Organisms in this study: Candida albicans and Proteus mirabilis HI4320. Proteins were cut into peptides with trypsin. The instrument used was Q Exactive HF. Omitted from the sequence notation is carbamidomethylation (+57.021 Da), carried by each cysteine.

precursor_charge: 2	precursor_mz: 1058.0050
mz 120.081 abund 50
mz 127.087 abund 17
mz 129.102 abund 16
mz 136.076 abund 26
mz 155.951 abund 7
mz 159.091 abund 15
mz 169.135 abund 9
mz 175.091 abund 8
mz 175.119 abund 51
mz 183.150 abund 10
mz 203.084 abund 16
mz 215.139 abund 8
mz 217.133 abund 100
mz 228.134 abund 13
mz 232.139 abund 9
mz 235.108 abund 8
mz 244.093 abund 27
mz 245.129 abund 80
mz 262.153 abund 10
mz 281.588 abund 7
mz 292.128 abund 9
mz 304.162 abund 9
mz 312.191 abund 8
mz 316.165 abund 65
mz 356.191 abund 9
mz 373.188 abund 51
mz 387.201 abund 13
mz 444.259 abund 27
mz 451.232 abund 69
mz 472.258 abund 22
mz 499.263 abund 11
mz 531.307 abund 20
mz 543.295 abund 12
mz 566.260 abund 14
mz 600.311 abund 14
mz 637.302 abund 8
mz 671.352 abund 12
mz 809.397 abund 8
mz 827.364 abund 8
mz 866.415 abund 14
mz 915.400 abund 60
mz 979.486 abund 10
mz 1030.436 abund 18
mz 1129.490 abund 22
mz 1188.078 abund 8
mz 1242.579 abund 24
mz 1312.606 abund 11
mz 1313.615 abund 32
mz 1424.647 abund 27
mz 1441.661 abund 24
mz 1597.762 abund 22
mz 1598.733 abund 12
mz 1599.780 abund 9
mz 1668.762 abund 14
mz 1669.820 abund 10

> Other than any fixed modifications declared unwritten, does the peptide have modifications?
None to report.

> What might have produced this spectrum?
AMPFAGVQALVDFMADFER
Conf.: 99%
Could also be: none found

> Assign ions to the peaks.
175.119: y1
304.162: y2
451.232: y3
566.260: y4
637.302: y5
915.400: y7
1030.436: y8
1129.490: y9
1242.579: y10
1313.615: y11
1441.661: y12
1597.762: y14
203.084: b2
1424.647: y12-NH3
175.091: a2
228.134: int(AGV)
316.165: int(PFA)
356.191: int(AGVQ)
373.188: int(PFAG)
600.311: int(PFAGVQ)
120.081: Imm-F

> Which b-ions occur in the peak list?
b2.

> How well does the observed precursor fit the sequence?
The calculated m/z comes out at 1058.0055, for an error of -0.5 ppm.

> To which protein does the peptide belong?
Phosphoserine aminotransferase (serC, B4ET24, Proteus mirabilis), residues 341 to 359.